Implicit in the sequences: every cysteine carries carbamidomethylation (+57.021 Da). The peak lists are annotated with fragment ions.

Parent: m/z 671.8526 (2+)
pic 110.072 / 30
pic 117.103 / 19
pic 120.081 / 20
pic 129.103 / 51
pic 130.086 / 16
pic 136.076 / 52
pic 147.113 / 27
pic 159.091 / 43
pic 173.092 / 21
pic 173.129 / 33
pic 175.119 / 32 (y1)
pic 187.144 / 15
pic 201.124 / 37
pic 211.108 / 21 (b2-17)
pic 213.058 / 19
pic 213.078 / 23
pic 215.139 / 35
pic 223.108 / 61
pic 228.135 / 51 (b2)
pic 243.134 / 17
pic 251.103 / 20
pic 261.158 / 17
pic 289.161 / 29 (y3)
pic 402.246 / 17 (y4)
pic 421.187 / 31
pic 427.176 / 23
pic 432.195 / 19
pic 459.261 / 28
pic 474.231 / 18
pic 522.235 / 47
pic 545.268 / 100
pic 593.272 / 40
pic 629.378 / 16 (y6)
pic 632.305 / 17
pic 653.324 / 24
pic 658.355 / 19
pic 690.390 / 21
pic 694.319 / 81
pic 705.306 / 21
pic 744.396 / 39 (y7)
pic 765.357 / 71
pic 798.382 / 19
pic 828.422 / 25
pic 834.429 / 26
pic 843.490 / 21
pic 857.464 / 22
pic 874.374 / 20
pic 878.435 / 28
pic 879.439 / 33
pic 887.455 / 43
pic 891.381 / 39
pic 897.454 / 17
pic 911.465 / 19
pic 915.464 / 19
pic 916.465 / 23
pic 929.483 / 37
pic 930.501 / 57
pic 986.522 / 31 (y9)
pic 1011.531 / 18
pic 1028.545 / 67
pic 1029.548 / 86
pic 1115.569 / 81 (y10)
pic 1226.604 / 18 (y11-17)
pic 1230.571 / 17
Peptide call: VQEEIDQVIGGR
Posterior probability: 75%
Runners-up: VQEEIDQVLGGR [20%]
Precursor neutral mass: 1341.691 Da

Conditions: The biological source of the sample is Danio rerio. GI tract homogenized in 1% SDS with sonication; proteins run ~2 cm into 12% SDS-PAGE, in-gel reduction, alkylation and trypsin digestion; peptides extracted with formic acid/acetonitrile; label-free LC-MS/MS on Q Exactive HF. Experimental condition: material: gastrointestinal tract. Digested with trypsin. For these measurements the instrument was Q Exactive HF and fragmentation was done by HCD.